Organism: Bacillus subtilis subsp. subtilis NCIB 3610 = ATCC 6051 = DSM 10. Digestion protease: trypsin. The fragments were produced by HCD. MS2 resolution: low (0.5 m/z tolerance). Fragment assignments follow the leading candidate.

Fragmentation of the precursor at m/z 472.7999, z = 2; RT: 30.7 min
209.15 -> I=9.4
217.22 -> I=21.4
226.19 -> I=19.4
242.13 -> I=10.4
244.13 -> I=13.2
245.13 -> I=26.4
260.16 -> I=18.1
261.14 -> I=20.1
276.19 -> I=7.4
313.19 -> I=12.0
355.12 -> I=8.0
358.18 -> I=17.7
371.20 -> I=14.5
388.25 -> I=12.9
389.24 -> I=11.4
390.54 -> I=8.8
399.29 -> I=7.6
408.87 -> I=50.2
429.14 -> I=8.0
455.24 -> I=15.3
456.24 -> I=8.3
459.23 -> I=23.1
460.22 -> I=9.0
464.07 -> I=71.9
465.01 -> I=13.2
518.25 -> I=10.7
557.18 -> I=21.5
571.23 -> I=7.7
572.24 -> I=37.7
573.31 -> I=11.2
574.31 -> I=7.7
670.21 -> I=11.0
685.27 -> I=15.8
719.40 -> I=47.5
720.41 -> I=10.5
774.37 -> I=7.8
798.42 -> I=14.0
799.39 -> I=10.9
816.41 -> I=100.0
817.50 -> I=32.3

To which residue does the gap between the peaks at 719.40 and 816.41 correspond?
The gap comes to 97.01. The residue that fits is proline (P), residue mass 97.05.

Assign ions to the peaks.
y2+ +LK	260.16
y3+ +Q	388.25
y4+ +A	459.23
y5+ +L	572.24
y6+ +F	719.40
y7+ +P	816.41
y7++	408.87
b2+ +KP	226.19
b5+ +FLA	557.18
b6+ +Q	685.27
b7+ +L	798.42
y2-H2O+	242.13
y3-NH3+	371.20
b2-NH3+	209.15
b3-H2O+	355.12
prec-H2O++	464.07
y4+ M+1	460.22
y5+ M+1	573.31
y6+ M+1	720.41
y7+ M+1	817.50

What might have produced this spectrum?
1. KPFLAQLK [confident]

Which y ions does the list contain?
y2, y3, y4, y5, y6 and y7.

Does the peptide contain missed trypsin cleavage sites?
None.

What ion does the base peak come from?
m/z 816.41 is identified as y7+, representing the last 7 residues (PFLAQLK), charge 1+.